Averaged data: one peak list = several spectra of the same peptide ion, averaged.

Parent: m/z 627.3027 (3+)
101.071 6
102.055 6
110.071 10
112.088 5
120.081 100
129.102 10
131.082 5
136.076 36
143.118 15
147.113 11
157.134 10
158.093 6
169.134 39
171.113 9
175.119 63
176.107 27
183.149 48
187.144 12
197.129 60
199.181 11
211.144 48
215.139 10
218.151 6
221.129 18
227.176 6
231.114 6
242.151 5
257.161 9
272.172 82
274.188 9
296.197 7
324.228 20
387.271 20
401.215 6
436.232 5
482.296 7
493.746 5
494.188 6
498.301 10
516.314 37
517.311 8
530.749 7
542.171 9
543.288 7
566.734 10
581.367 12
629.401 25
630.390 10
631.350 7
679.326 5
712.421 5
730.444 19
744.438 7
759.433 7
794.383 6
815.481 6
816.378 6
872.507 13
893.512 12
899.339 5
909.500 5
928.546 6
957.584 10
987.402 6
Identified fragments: 175.12 [y1 +R] | 274.19 [y2 +V] | 387.27 [y3 +L] | 516.31 [y4 +E] | 629.40 [y5 +I] | 730.44 [y6 +T] | 893.51 [y7 +Y] | 816.38 [y13^2] | 987.40 [b8] | 158.09 [y1-NH3] | 257.16 [y2-NH3] | 498.30 [y4-H2O] | 231.11 [b2-H2O] | 221.13 [a2] | 102.06 [imm E] | 112.09 [imm R-NH3] | 120.08 [imm F] | 136.08 [imm Y] | 517.31 [y4+i]
Candidates, best first:
#1 FTTEEEIDYTIELVR + a sodium ion in place of a proton (+21.982 Da) (site open): firm

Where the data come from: The sample material stems from Escherichia coli. The technique used to fragment the peptides was HCD.